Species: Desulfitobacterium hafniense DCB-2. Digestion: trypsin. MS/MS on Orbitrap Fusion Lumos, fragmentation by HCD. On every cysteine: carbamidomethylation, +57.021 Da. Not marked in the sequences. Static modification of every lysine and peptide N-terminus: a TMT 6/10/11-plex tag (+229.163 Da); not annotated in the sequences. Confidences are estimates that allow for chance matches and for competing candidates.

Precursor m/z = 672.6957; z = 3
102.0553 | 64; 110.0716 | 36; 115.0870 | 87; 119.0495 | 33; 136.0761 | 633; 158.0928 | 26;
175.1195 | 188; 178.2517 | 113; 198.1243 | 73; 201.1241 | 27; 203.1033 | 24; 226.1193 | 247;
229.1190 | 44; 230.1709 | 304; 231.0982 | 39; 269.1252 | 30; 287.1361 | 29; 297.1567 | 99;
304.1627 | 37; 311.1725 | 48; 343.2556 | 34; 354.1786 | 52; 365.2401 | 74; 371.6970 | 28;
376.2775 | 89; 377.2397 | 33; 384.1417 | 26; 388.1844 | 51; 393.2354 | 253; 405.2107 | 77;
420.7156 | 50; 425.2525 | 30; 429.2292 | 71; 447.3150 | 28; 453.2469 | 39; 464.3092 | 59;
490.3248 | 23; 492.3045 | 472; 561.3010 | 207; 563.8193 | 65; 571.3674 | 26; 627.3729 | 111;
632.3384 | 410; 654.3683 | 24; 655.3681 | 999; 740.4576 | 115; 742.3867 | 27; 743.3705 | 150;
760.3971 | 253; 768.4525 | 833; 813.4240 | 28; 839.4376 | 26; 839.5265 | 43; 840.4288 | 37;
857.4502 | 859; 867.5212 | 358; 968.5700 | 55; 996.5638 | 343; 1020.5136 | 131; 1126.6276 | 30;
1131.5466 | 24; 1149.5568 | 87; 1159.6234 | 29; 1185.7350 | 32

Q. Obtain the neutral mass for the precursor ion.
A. 2015.065 Da, from (m/z − 1.00728) × 3.

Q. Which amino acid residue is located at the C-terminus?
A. R (arginine).

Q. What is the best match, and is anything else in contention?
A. YVYIVEYPQAGVTER
Assignment confidence: 99%

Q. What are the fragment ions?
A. imm(E) = 102.0553; imm(Y) = 136.0761; y1-NH3 = 158.0928; y1 = 175.1195; int. PQ-CO = 198.1243; int. VT = 201.1241; int. TE-CO = 203.1033; int. PQ = 226.1193; int. VE = 229.1190; cleaved tag = 230.1709; int. TE = 231.0982; y2-NH3 = 287.1361; int. PQA = 297.1567; y2 = 304.1627; int. PQAG = 354.1786; a1 = 365.2401; y7-H2O^2 = 371.6970; y3-NH3 = 388.1844; b1 = 393.2354; y3 = 405.2107; y8-NH3^2 = 420.7156; y8^2 = 429.2292; int. PQAGV = 453.2469; a2 = 464.3092; b2 = 492.3045; y5 = 561.3010; a3 = 627.3729; y6 = 632.3384; b3 = 655.3681; a4 = 740.4576; y7-H2O = 742.3867; y7-NH3 = 743.3705; y7 = 760.3971; b4 = 768.4525; y8-H2O = 839.4376; a5 = 839.5265; y8-NH3 = 840.4288; y8 = 857.4502; b5 = 867.5212; a6 = 968.5700; b6 = 996.5638; y9 = 1020.5136; y10-H2O = 1131.5466; y10 = 1149.5568; b7 = 1159.6234

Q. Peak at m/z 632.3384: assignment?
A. m/z 632.3384 represents y6, namely the last 6 residues (AGVTER), charge 1+.